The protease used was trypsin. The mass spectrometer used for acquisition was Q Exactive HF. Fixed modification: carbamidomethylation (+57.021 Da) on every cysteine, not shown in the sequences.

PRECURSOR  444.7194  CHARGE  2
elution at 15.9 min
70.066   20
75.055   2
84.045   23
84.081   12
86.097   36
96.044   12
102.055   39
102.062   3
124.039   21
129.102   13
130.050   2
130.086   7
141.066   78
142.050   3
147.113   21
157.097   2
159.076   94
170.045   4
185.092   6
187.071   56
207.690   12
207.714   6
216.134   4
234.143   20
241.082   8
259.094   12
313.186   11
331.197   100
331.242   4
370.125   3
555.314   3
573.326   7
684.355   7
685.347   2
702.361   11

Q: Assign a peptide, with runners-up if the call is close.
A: GEEELPSK - 0.99

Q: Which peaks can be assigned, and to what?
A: immonium P = 70.066; immonium E-H2O = 84.045; immonium K-NH3 = 84.081; immonium L/I = 86.097; immonium E = 102.055; y1-H2O = 129.102; y1-NH3 = 130.086; y1 = 147.113; internal-PS-CO = 157.097; a2 = 159.076; internal-PS = 185.092; b2 = 187.071; y2-H2O = 216.134; y2 = 234.143; internal-EE-H2O = 241.082; internal-EE = 259.094; y3-H2O = 313.186; y3 = 331.197; y5-H2O = 555.314; y5 = 573.326; y6-H2O = 684.355; y6-NH3 = 685.347; y6 = 702.361

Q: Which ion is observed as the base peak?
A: The ion y3 gives the peak at m/z 331.197; it corresponds to the last 3 residues (PSK), charge 1+.

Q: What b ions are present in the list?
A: b2.

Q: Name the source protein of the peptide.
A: Scol-GGT (A0A646QER6, Hemiscolopendra marginata), residues 27 to 34; the same sequence is also encoded elsewhere (other genes: 1).